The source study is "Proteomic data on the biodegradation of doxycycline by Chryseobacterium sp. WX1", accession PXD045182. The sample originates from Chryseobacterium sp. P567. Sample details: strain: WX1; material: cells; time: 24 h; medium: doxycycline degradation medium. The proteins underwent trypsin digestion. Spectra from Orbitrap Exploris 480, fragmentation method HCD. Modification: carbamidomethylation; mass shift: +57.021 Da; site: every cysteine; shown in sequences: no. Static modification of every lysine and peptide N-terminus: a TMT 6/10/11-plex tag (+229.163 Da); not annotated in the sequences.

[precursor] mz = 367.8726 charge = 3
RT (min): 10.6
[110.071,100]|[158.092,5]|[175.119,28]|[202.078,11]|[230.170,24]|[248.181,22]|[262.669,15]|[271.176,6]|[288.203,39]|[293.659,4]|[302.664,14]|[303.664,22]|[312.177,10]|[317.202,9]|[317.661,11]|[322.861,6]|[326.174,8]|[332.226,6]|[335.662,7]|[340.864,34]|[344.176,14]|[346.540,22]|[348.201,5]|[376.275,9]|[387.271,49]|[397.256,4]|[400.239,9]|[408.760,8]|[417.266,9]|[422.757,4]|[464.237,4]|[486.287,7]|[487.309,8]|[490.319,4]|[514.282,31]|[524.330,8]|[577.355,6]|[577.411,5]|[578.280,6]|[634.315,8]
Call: SM[Oxidation]NHVLR
Conf.: near certain, 99%
Mods: oxidation on M2
Calculated mass: 1100.5964 Da
Precursor mass error: -0.3 ppm
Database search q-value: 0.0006
Neutral mass: 1100.596 Da
Peaks accounted for: 175.12 [y1], 288.20 [y2], 387.27 [y3], 524.33 [y4], 262.67 [y4++], 317.20 [b1], 464.24 [b2], 578.28 [b3], 158.09 [y1-NH3], 271.18 [y2-NH3], 400.24 [b2-CH4SO], 514.28 [b3-CH4SO], 346.54 [prec-CH4SO+++], 110.07 [imm H], 230.17 [tag ion]